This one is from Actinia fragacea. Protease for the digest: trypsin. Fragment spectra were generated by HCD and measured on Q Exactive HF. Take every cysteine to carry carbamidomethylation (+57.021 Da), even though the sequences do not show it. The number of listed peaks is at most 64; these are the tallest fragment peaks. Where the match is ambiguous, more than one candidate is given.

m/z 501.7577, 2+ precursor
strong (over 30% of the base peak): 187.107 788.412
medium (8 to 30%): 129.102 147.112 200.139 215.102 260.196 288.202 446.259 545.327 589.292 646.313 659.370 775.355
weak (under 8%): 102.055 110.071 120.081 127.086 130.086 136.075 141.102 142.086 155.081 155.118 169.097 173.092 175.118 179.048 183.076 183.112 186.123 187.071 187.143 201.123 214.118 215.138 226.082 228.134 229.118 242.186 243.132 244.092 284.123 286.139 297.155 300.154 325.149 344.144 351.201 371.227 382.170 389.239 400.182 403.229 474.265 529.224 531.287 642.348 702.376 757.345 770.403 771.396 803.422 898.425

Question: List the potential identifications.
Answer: DVENVGELK (prob. 99%)

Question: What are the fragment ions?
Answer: 102.06 immonium E, 129.10 y1-H2O, 130.09 y1-NH3, 147.11 y1, 186.12 internal NV-CO, 187.07 internal GE, 187.11 a2, 201.12 internal VE-CO, 214.12 internal NV, 215.10 b2, 215.14 internal EL-CO, 226.08 internal EN-H2O, 229.12 internal VE, 242.19 y2-H2O, 243.13 internal EL, 244.09 internal EN, 260.20 y2, 286.14 internal VGE, 300.15 internal GEL, 344.14 b3, 371.23 y3-H2O, 389.24 y3, 400.18 internal ENVG, 446.26 y4, 545.33 y5, 642.35 y6-NH3, 659.37 y6, 770.40 y7-H2O, 788.41 y7

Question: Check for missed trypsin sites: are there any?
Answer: None were missed.

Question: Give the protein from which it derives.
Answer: Uncharacterized protein LOC116290938 (LOC116290938, A0A6P8HMQ5, Actinia tenebrosa), residues 612 to 620 (other genes whose proteins hold it: 1).

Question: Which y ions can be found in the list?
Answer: y1, y2, y3, y4, y5, y6 and y7.